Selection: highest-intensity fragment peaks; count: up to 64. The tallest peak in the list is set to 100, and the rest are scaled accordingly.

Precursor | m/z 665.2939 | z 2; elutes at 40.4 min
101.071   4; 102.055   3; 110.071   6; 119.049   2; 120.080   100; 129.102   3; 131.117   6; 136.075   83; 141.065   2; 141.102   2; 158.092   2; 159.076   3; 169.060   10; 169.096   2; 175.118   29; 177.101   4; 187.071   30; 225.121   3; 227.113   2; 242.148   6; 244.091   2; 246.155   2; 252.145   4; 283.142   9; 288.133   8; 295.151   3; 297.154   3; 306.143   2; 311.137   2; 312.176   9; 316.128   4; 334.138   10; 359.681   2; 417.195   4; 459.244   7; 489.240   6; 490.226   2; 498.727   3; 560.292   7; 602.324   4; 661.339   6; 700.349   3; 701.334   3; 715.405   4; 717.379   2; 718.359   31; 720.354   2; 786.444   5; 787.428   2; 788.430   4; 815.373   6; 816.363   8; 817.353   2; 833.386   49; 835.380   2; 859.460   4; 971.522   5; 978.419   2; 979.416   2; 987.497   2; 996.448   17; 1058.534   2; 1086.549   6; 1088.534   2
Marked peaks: a1 102.06; immonium H 110.07; immonium F 120.08; immonium Y 136.08; y1-NH3 158.09; a2 159.08; b2-H2O 169.06; y1 175.12; b2 187.07; int FY-CO 283.14; y2-NH3 295.15; a3 306.14; int FY 311.14; y2 312.18; b3-H2O 316.13; b3 334.14; y6^2 359.68; y7^2 417.20; y3 459.24; y8^2 498.73; y4 560.29; y5 661.34; y6-H2O 700.35; y6-NH3 701.33; y6 718.36; y7-H2O 815.37; y7-NH3 816.36; y7 833.39; y8-NH3 979.42; y8 996.45
Possible peptides:
* EGFYN[Deamidated]GTTFHR - firm
Chemical formula: C60H80N16O19; Theoretical neutral mass: 1328.5786 Da; Residues the ladder does not order: E1-G2

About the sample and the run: The sample comes from Nitrospira moscoviensis. Conditions of this sample: run type: fraction series; strain: M-1; genome: NZ_CP011801.1; material: cells; medium: NOB mineral salts medium with nitrite; setting: membrane bioreactor, steady state; extract: soluble protein fraction, high pH reversed-phase fractionated; fraction: high pH fraction 3. Digestion: trypsin. Acquisition instrument: Q Exactive.